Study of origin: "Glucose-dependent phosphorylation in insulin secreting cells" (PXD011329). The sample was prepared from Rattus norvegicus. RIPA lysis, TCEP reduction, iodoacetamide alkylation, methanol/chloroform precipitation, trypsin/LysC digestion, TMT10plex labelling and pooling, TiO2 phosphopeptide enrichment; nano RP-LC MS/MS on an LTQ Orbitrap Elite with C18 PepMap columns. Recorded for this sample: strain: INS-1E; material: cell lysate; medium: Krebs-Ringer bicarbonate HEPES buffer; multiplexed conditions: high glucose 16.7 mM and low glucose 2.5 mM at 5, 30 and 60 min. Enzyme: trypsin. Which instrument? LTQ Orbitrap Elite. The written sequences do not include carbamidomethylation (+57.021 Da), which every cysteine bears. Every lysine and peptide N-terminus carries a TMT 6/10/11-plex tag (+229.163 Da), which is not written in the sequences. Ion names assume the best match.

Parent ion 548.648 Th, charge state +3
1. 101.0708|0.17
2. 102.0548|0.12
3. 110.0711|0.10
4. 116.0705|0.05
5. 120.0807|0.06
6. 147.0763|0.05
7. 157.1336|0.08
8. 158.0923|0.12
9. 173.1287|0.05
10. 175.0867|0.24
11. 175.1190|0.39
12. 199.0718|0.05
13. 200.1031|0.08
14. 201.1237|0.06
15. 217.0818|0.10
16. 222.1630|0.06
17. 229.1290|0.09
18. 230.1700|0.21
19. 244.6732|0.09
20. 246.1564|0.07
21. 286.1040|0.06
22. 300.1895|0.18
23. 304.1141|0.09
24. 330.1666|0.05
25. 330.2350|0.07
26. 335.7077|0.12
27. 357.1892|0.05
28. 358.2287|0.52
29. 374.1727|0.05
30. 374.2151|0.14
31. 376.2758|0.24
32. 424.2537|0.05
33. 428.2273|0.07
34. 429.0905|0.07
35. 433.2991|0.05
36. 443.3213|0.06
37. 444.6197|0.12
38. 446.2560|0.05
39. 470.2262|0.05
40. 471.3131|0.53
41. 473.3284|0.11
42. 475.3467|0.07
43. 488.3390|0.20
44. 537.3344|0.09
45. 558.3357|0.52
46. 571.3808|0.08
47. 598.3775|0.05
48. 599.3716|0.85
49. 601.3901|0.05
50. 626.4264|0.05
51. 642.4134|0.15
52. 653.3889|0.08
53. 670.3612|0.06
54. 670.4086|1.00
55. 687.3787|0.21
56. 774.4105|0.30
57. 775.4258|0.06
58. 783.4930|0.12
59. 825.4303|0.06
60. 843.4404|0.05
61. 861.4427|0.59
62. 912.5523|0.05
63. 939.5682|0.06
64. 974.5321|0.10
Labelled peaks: y1 +R = 175.1190 | y2 +A = 246.1564 | y3 +Q = 374.2151 | y5 +LA = 558.3357 | y6 +E = 687.3787 | y7 +S = 774.4105 | y8 +S = 861.4427 | y9 +L = 974.5321 | b1 +Q = 358.2287 | b2 +L = 471.3131 | b3 +Q = 599.3716 | b4 +A = 670.4086 | b5 +L = 783.4930 | y1-NH3 = 158.0923 | y2-NH3 = 229.1290 | y3-NH3 = 357.1892 | y4-NH3 = 428.2273 | y8-H2O = 843.4404 | b4-NH3 = 653.3889 | a1 = 330.2350 | a2 = 443.3213 | a3 = 571.3808 | a4 = 642.4134 | internal LS-CO = 173.1287 | internal SE-H2O = 199.0718 | internal QA = 200.1031 | internal LS = 201.1237 | internal SE = 217.0818 | internal SSE-H2O = 286.1040 | internal SSE = 304.1141 | internal SEL = 330.1666 | Imm-Q = 101.0708 | Imm-E = 102.0548 | cleaved tag = 230.1700
Suggested sequence: QLQALSSELAQAR 99%
Mods: only the fixed ones | Chemical formula: C67[13C]4H123N20[15N]O23 | Backbone bonds with an ion: 11 of 12 | From protein: Radixin (Rdx, Q5PQK5) | Position in protein: 568-580